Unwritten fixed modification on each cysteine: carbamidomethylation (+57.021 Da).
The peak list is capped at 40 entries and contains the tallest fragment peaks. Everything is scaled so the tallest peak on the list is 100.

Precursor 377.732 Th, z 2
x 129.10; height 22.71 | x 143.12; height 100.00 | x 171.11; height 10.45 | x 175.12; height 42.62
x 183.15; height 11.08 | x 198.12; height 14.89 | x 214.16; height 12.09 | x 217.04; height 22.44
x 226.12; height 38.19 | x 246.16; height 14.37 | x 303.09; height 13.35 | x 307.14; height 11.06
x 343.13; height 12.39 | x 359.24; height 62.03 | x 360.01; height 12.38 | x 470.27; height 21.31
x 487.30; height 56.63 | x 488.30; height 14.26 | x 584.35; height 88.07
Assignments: 175.12 = y1, 246.16 = y2, 359.24 = y3, 487.30 = y4, 584.35 = y5, 171.11 = b2, 470.27 = y4-NH3, 143.12 = a2, 198.12 = internal PQ-CO, 226.12 = internal PQ
First choice: GLPQIAR
Estimated confidence: 99%
Modifications: none; Elemental formula: C33H59N11O9; Calculated mass: 753.4497 Da; Matched intensity: 77%; Cleavages seen: 5 of 6; Observed mass: 753.449 Da

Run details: Proteins were cut into peptides with trypsin. Data acquired on Q Exactive HF.